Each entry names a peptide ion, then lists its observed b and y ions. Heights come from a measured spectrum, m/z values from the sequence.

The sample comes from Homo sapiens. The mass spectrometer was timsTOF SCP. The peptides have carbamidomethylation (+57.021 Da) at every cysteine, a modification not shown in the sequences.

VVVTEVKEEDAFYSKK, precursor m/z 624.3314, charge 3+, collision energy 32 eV
(525.3031,100) y(4)
(787.3909,88) y(13)++
(836.9250,83) y(14)++
(622.8115,81) y(10)++
(600.3113,66) b(11)++
(362.2398,60) y(3)
(736.8670,56) y(12)++
(672.3715,52) y(5)
(858.4356,47) y(7)
(886.4593,47) y(15)++
(672.3457,42) y(11)++
(987.4782,42) y(8)
(743.4086,32) y(6)
(1244.6157,18) y(10)
(1343.6842,14) y(11)
(1116.5208,11) y(9)

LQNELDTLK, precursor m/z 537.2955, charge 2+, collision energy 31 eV
(832.4411,100) y(7)
(589.3555,51) y(5)
(598.3195,36) b(5)
(476.2715,34) y(4)
(713.3464,30) b(6)
(960.4996,24) y(8)
(814.3941,24) b(7)
(718.3981,23) y(6)
(361.2445,21) y(3)
(356.1928,20) b(3)
(260.1969,19) y(2)
(485.2354,16) b(4)

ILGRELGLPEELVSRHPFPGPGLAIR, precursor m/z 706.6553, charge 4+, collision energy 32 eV
(390.7400,100) y(8)++
(529.3456,98) y(5)
(900.5099,90) b(16)++
(539.8164,71) b(10)++
(683.4199,71) y(7)
(873.4941,69) y(16)++
(702.8966,60) y(13)++
(752.4308,59) y(14)++
(780.4727,53) y(8)
(313.7029,51) y(6)++
(808.9728,50) y(15)++
(682.4246,49) b(6)
(581.3300,43) y(11)++
(986.5418,43) y(18)++
(1192.6578,39) y(22)++
(626.3984,38) y(6)
(852.5302,38) b(8)
(938.0154,35) y(17)++
(1207.6681,29) b(11)
(1078.6255,27) b(10)
(1024.5939,22) y(10)
(1022.5706,6) b(18)++

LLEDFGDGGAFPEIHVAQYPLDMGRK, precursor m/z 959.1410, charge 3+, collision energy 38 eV
(675.3348,100) b(6)
(764.4087,78) y(13)++
(1015.0198,64) y(18)++
(471.2449,57) b(4)
(904.4047,54) b(9)
(1129.5548,50) y(21)++
(1043.5305,42) y(19)++
(975.4418,41) b(10)
(790.3618,41) b(7)
(1030.4916,39) b(19)++
(847.3832,33) b(8)
(491.2759,32) y(4)
(816.4396,29) y(7)
(618.3134,11) b(5)

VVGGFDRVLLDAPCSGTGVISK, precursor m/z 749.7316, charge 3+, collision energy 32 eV
(503.2553,100) y(10)++
(528.8137,57) b(10)++
(586.3271,55) b(11)++
(538.7739,52) y(11)++
(894.4697,51) y(17)++
(621.8457,49) b(12)++
(750.3874,46) b(14)++
(1076.5405,40) y(11)
(472.2716,37) b(9)++
(661.3879,36) y(7)
(748.4199,33) y(8)
(1007.5250,32) b(20)++
(793.9034,32) b(15)++
(1242.6841,32) b(12)
(1005.5034,32) y(10)
(460.2554,31) b(5)
(652.8294,30) y(13)++
(731.3835,30) b(7)
(943.5359,28) b(9)
(1171.6470,27) b(11)
(347.2289,26) y(3)
(830.4519,25) b(8)
(1025.0253,19) y(20)++
(908.4506,17) y(9)
(1191.5674,17) y(12)

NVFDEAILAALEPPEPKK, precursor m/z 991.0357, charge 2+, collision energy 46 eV
(598.3559,100) y(5)
(605.2566,96) b(5)
(476.2140,67) b(4)
(695.4086,63) y(6)
(1079.6095,57) y(10)
(824.4512,54) y(7)
(1008.5724,54) y(9)
(372.2605,50) y(3)
(676.2937,44) b(6)
(937.5353,41) y(8)
(1192.6936,38) y(11)
(902.4618,37) b(8)
(789.3777,36) b(7)
(361.1870,24) b(3)

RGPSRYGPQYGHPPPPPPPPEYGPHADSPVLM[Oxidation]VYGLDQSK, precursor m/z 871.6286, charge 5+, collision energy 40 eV
(871.4533,100) b(8)
(528.7551,86) y(9)++
(678.8314,85) b(12)++
(727.3578,84) b(13)++
(590.3144,78) y(5)
(824.4106,63) b(15)++
(1257.1045,52) y(23)++
(455.2375,47) y(8)++
(1354.1572,46) y(25)++
(872.9370,42) b(16)++
(810.3992,42) y(7)
(1219.5967,6) b(11)

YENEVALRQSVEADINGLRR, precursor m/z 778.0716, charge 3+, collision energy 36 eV
(364.7299,100) y(6)++
(709.8492,94) b(12)++
(1079.5480,80) b(19)++
(975.4894,62) b(8)
(615.3685,55) y(5)
(1020.5509,44) y(18)++
(635.2672,42) b(5)
(728.4526,34) y(6)
(536.1987,31) b(4)
(679.3628,19) y(12)++

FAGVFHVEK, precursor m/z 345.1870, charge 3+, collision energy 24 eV
(330.1792,100) y(5)++
(408.2242,92) y(7)++
(512.2827,90) y(4)
(375.2238,77) y(3)
(276.1554,70) y(2)
(815.4410,63) y(7)
(375.2027,52) b(4)

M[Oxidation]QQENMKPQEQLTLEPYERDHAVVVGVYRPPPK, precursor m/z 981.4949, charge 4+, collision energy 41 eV
(1211.6475,100) y(21)++
(922.9295,97) b(15)++
(556.3348,91) y(10)++
(1161.1237,87) y(20)++
(1040.0603,84) y(18)++
(1111.6622,84) y(10)
(438.2711,81) y(4)
(533.2025,77) b(4)
(971.4559,63) b(16)++
(1104.5817,57) y(19)++
(647.2454,50) b(5)
(913.5254,46) y(8)
(757.4355,25) y(6)
(605.8690,9) y(11)++

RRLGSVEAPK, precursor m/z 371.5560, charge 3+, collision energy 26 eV
(399.7327,100) b(7)++
(435.2512,55) b(8)++
(400.7292,47) y(8)++
(285.6772,32) b(5)++
(335.2114,32) b(6)++
(444.2453,30) y(4)
(570.3470,28) b(5)
(315.2027,24) y(3)
(244.1656,22) y(2)
(798.4581,21) b(7)
(869.4952,16) b(8)
(483.3150,13) b(4)
(669.4155,12) b(6)

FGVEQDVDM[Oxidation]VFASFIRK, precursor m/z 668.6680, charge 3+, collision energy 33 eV
(721.4355,100) y(6)
(850.9193,91) y(14)++
(664.8552,86) y(11)++
(304.1656,73) b(3)
(484.2898,72) y(8)++
(561.2667,69) b(5)
(303.2139,67) y(2)
(786.3979,62) y(13)++
(722.3687,62) y(12)++
(557.8075,59) y(9)++
(433.2082,58) b(4)
(868.5040,58) y(7)
(434.7556,54) y(7)++
(563.3664,52) y(4)
(928.9642,46) y(16)++
(929.4456,46) b(16)++
(1114.6078,46) y(9)
(775.3621,41) b(7)
(1229.6348,40) y(10)
(900.4535,39) y(15)++
(890.3890,34) b(8)
(615.3210,32) y(10)++
(650.3984,32) y(5)
(416.2980,32) y(3)
(361.2214,28) y(6)++
(967.5724,26) y(8)
(1037.4244,24) b(9)
(676.2937,21) b(6)
(1136.4928,16) b(10)